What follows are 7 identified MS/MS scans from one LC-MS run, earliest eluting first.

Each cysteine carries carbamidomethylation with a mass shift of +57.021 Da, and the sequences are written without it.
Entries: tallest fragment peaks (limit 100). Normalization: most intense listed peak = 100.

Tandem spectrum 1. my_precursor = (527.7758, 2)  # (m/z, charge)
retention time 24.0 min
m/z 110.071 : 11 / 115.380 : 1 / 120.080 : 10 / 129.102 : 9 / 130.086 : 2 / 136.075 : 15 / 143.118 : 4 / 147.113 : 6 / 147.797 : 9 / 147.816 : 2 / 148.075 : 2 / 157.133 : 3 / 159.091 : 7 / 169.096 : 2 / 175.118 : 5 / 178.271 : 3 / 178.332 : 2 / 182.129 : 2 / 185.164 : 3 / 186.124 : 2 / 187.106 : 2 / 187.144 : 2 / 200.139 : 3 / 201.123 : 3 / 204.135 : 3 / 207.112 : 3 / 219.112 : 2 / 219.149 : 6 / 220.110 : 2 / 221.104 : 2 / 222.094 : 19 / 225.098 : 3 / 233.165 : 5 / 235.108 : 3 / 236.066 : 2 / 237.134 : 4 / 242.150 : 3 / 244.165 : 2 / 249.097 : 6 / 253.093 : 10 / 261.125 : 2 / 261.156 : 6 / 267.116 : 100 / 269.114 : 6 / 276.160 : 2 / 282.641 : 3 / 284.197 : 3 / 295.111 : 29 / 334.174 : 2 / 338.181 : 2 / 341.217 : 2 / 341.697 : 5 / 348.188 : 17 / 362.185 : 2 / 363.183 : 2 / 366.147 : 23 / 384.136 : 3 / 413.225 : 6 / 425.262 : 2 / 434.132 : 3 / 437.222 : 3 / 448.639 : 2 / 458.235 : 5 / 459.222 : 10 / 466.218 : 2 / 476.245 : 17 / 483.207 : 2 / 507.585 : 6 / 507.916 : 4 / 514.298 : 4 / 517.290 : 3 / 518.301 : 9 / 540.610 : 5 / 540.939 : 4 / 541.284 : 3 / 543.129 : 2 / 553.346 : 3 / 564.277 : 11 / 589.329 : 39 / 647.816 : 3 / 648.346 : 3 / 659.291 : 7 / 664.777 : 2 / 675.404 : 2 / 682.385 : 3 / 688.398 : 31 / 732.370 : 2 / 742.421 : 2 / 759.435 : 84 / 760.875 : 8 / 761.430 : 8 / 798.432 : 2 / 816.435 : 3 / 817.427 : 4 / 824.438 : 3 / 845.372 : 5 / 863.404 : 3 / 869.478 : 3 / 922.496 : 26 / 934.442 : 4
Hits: {"MYAVIQSGGK as its M+1 isotope": 0.99}
Modifications: none
Elemental formula: C46H76N12O14S
Explained intensity: 59%
Backbone bonds with an ion: 9 of 9
Stretches of unproven order: none
Ion assignments: 129.102 = y1-H2O; 130.086 = y1-NH3; 136.075 = immonium Y; 147.113 = y1; 186.124 = y2-H2O; 187.106 = y2-NH3; 204.135 = y2; 207.112 = internal YA-CO; 235.108 = internal YA; 242.150 = internal IQ; 261.156 = y3; 267.116 = a2; 284.197 = internal AVI; 295.111 = b2; 334.174 = internal YAV; 341.217 = internal VIQ; 348.188 = y4; 366.147 = b3; 458.235 = y5-H2O; 459.222 = y5-NH3; 476.245 = y5; 589.329 = y6; 688.398 = y7; 759.435 = y8; 922.496 = y9

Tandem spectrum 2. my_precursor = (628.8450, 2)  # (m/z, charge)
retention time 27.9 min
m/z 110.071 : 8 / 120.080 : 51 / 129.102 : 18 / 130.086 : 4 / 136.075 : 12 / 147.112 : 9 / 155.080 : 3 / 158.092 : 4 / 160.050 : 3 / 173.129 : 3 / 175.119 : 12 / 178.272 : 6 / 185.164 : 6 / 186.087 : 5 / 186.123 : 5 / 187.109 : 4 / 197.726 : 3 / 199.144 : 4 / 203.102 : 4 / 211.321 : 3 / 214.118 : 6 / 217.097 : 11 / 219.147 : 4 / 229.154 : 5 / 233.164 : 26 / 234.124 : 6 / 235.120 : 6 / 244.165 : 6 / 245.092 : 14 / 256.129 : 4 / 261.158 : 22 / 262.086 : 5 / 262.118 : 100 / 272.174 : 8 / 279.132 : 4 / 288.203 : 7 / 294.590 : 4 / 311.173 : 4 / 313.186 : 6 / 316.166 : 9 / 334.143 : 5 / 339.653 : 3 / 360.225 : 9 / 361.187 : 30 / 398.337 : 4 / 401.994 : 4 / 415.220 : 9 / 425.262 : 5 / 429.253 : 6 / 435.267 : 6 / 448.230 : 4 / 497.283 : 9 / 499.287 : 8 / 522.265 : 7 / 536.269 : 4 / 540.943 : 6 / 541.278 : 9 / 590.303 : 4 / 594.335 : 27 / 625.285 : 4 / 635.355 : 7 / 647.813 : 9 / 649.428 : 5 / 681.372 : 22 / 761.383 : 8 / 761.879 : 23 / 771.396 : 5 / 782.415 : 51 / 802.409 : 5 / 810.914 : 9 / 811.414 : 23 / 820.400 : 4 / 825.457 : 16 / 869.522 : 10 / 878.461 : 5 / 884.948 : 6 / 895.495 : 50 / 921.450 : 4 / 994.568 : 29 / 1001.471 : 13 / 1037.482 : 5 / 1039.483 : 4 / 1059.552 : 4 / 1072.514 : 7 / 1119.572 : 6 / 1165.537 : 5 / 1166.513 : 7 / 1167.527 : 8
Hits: {"FNVLTSPHVNK as its M+1 isotope": 0.99}
Modifications: none
Elemental formula: C57H90N16O16
Explained intensity: 51%
Backbone bonds with an ion: 9 of 10
Stretches of unproven order: F1-N2
Ion assignments: 110.071 = immonium H; 120.080 = immonium F; 129.102 = y1-H2O; 130.086 = y1-NH3; 147.112 = y1; 186.123 = internal NV-CO; 214.118 = internal NV; 234.124 = a2; 235.120 = internal PH; 245.092 = b2-NH3; 261.158 = y2; 262.118 = b2; 360.225 = y3; 361.187 = b3; 448.230 = internal PHVN; 497.283 = y4; 594.335 = y5; 681.372 = y6; 782.415 = y7; 895.495 = y8; 994.568 = y9

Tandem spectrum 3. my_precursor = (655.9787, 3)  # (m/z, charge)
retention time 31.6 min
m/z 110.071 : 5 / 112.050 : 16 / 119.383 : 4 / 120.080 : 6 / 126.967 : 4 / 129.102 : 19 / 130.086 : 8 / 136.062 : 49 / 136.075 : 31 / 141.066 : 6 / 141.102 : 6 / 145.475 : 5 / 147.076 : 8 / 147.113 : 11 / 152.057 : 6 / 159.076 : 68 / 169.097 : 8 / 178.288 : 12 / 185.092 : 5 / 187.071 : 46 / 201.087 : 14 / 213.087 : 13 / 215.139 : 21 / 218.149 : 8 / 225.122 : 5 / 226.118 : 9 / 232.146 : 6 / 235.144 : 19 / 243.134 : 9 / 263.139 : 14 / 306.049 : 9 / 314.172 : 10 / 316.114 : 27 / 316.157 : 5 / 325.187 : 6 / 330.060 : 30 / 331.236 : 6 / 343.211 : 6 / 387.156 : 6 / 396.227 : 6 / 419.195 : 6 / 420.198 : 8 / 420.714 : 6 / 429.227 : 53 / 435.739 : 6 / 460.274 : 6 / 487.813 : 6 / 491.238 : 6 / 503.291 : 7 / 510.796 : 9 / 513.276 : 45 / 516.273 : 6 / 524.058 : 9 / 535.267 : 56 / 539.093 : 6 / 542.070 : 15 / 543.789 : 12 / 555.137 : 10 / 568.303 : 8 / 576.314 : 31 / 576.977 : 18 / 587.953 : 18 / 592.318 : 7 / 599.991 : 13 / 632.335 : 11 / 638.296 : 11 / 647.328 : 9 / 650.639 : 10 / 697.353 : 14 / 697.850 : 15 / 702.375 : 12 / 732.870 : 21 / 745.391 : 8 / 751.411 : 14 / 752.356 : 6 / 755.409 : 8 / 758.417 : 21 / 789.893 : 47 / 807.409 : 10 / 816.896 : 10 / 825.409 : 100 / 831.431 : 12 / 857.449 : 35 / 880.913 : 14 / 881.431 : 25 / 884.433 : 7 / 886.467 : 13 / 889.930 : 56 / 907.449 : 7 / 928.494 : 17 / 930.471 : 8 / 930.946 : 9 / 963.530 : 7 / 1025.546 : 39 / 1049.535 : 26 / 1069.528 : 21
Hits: {"DAEANAEEDRKFEELAK as its M+1 isotope": 0.99}
Modifications: none
Elemental formula: C82H129N23O33
Explained intensity: 32%
Backbone bonds with an ion: 11 of 16
Stretches of unproven order: D1-A2, R10-E13
Ion assignments: 120.080 = immonium F; 129.102 = y1-H2O; 130.086 = y1-NH3; 147.113 = y1; 159.076 = a2; 187.071 = b2; 218.149 = y2; 314.172 = internal ELA; 316.114 = b3; 331.236 = y3; 460.274 = y4; 510.796 = y8++; 568.303 = y9++; 697.353 = y11++; 697.850 = y11++ isotope; 732.870 = y12++; 789.893 = y13++; 816.896 = y14-NH3++; 825.409 = y14++; 889.930 = y15++

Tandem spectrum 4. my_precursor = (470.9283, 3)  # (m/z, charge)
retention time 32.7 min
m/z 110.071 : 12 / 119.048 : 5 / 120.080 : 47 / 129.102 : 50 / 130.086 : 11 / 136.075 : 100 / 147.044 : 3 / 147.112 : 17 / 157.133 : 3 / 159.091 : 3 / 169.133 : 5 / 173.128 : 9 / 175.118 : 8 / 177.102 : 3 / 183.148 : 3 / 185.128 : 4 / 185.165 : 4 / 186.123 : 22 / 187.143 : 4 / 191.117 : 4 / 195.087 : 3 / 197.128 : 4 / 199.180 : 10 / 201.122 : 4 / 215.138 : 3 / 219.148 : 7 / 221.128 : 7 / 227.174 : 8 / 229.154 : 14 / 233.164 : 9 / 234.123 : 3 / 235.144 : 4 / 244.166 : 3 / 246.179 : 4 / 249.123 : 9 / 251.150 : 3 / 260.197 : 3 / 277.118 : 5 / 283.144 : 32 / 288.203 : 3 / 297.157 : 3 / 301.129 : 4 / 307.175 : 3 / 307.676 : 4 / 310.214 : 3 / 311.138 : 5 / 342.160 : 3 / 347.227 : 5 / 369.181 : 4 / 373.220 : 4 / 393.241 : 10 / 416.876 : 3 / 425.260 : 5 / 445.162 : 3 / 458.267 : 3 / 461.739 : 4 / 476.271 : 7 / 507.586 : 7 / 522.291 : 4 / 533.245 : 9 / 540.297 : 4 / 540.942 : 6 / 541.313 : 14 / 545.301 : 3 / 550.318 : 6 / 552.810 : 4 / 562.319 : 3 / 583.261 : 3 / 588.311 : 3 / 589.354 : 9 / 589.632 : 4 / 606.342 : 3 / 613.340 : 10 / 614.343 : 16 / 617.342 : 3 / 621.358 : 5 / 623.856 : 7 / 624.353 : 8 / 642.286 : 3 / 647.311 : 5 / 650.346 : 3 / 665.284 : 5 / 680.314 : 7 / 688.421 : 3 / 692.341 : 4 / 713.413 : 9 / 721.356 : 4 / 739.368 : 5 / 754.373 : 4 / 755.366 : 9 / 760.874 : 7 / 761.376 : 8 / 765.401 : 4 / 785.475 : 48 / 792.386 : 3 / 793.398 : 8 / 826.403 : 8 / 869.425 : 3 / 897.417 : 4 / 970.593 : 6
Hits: {"YFEGKPVIETVK as its M+1 isotope": 0.99}
Modifications: none
Elemental formula: C67H104N14O19
Explained intensity: 57%
Backbone bonds with an ion: 10 of 11
Stretches of unproven order: G4-K5
Ion assignments: 120.080 = immonium F; 129.102 = y1-H2O; 130.086 = y1-NH3; 136.075 = immonium Y; 147.112 = y1; 169.133 = internal PV-CO; 173.128 = internal TV-CO; 186.123 = internal GK; 197.128 = internal PV; 201.122 = internal TV; 229.154 = y2-NH3; 246.179 = y2; 249.123 = internal FE-CO; 277.118 = internal FE; 283.144 = a2; 310.214 = internal PVI; 311.138 = b2; 347.227 = y3; 393.241 = y7++; 476.271 = y4; 540.297 = internal PVIET; 541.313 = y10-H2O++; 550.318 = y10++; 589.354 = y5; 623.856 = y11++; 624.353 = y11++ isotope; 688.421 = y6; 785.475 = y7; 970.593 = y9

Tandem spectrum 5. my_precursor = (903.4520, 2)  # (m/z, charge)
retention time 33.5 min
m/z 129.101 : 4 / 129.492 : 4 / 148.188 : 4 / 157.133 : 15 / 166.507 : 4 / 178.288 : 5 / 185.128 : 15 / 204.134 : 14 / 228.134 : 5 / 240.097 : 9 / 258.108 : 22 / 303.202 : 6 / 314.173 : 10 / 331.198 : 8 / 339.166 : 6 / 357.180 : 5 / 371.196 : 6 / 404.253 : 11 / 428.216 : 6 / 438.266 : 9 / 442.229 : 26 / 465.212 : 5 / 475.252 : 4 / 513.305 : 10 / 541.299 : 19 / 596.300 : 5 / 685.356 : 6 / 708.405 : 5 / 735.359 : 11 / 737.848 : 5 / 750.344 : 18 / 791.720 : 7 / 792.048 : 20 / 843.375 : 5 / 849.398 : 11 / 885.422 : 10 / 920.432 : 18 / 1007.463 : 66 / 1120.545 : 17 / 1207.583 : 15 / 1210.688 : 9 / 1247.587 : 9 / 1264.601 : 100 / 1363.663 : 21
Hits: {"AIEQVGSISANSDETVGK as its M+1 isotope": 0.99}
Modifications: none
Elemental formula: C74H125N21O31
Explained intensity: 77%
Backbone bonds with an ion: 13 of 17
Stretches of unproven order: A1-I2, S12-E14, G17-K18
Ion assignments: 129.101 = y1-H2O; 157.133 = a2; 185.128 = b2; 204.134 = y2; 228.134 = internal QV; 240.097 = internal EQ-H2O; 258.108 = internal EQ; 303.202 = y3; 314.173 = b3; 339.166 = internal EQV-H2O; 357.180 = internal EQV; 404.253 = y4; 442.229 = b4; 513.305 = a5; 541.299 = b5; 685.356 = b7; 735.359 = y7; 737.848 = y15-NH3++; 849.398 = y8; 920.432 = y9; 1007.463 = y10; 1120.545 = y11; 1207.583 = y12; 1247.587 = y13-NH3; 1264.601 = y13; 1363.663 = y14

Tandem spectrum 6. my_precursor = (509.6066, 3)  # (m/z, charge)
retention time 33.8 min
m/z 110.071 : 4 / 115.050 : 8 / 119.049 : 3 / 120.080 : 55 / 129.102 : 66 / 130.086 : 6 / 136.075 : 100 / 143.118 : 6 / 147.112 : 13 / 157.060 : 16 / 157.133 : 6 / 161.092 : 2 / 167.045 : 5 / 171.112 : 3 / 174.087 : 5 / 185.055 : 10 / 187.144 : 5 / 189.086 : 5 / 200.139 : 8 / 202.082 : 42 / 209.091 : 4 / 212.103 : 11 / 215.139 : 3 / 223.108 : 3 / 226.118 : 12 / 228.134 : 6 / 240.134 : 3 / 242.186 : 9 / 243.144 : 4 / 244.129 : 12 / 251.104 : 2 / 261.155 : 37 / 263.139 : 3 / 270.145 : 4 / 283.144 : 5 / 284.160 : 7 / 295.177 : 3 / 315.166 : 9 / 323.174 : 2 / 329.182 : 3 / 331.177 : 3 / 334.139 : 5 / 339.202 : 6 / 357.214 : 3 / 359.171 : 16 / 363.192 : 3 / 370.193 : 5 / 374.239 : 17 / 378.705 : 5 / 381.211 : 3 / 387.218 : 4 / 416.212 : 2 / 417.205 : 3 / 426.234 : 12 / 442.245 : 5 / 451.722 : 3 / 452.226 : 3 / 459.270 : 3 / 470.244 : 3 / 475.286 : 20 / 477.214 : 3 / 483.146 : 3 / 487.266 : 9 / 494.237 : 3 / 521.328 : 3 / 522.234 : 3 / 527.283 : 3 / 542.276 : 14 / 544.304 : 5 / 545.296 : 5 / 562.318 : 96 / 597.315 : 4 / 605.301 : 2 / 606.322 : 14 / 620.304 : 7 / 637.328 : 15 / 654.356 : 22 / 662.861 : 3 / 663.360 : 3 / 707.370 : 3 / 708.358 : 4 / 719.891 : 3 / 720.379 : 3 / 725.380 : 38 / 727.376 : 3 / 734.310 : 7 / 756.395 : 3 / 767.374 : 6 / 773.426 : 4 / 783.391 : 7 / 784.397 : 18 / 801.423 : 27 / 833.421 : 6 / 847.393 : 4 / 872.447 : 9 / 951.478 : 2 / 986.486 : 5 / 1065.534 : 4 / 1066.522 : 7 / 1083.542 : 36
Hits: {"SNIKPNFYSTLNK as its M+1 isotope": 0.99}
Modifications: none
Elemental formula: C69H108N18O21
Explained intensity: 81%
Backbone bonds with an ion: 12 of 12
Stretches of unproven order: none
Ion assignments: 120.080 = immonium F; 129.102 = y1-H2O; 130.086 = y1-NH3; 136.075 = immonium Y; 147.112 = y1; 161.092 = internal ST-CO; 174.087 = a2; 185.055 = b2-NH3; 187.144 = internal TL-CO; 189.086 = internal ST; 200.139 = internal NI-CO; 202.082 = b2; 212.103 = internal PN; 215.139 = internal TL; 223.108 = internal YS-CO; 228.134 = internal NI; 242.186 = internal IK; 243.144 = y2-H2O; 244.129 = y2-NH3; 251.104 = internal YS; 261.155 = y2; 315.166 = b3; 329.182 = internal TLN; 357.214 = y3-NH3; 359.171 = internal PNF; 363.192 = y6++; 374.239 = y3; 416.212 = internal STLN; 426.234 = b4-NH3; 442.245 = y11+++; 475.286 = y4; 487.266 = internal KPNF; 522.234 = internal PNFY; 542.276 = y9++; 544.304 = y5-H2O; 545.296 = y5-NH3; 562.318 = y5; 597.315 = y10-H2O++; 606.322 = y10++; 637.328 = b6-NH3; 654.356 = b6; 662.861 = y11++; 663.360 = y11++ isotope; 707.370 = y6-H2O; 708.358 = y6-NH3; 719.891 = y12++; 725.380 = y6; 773.426 = a7; 784.397 = b7-NH3; 801.423 = b7; 872.447 = y7; 986.486 = y8; 1065.534 = y9-H2O; 1066.522 = y9-NH3; 1083.542 = y9

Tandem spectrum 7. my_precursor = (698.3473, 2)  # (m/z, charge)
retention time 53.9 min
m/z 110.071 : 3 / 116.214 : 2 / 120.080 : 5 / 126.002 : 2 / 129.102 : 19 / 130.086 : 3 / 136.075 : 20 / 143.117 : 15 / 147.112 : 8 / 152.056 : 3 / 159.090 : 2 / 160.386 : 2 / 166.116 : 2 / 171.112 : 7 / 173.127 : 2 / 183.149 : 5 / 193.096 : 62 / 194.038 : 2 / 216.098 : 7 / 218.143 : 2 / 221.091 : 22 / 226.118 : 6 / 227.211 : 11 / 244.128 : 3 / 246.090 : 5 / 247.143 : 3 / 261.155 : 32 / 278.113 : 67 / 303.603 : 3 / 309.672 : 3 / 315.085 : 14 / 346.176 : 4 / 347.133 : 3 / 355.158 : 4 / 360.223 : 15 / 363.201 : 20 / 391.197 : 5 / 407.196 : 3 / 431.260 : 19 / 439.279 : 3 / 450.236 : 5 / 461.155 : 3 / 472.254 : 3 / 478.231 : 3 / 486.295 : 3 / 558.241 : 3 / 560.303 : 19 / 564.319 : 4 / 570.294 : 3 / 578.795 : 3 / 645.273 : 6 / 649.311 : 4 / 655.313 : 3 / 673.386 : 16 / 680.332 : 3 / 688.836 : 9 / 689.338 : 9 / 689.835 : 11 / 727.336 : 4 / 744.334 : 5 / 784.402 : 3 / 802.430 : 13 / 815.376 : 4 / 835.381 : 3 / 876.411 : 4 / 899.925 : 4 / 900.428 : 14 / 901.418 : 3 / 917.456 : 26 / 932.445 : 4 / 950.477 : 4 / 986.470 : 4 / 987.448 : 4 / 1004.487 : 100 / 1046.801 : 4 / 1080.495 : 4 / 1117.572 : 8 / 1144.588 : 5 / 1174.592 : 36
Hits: {"GYGLSDEIEAVNK as its M+1 isotope": 0.99}
Modifications: none
Elemental formula: C60H95N15O23
Explained intensity: 76%
Backbone bonds with an ion: 11 of 12
Stretches of unproven order: G1-Y2
Ion assignments: 129.102 = y1-H2O; 130.086 = y1-NH3; 136.075 = immonium Y; 143.117 = internal GL-CO; 147.112 = y1; 171.112 = internal GL; 193.096 = a2; 221.091 = b2; 244.128 = y2-NH3; 261.155 = y2; 278.113 = b3; 360.223 = y3; 363.201 = a4; 391.197 = b4; 431.260 = y4; 450.236 = a5; 478.231 = b5; 560.303 = y5; 578.795 = y11-H2O++; 673.386 = y6; 688.836 = parent-H2O++; 689.338 = parent-H2O++ isotope; 689.835 = parent-H2O++ 2nd isotope; 802.430 = y7; 835.381 = b8; 900.428 = y8-NH3; 917.456 = y8; 986.470 = y9-H2O; 1004.487 = y9; 1117.572 = y10; 1174.592 = y11

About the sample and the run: The protease here was trypsin. Acquired on LTQ Orbitrap with HCD.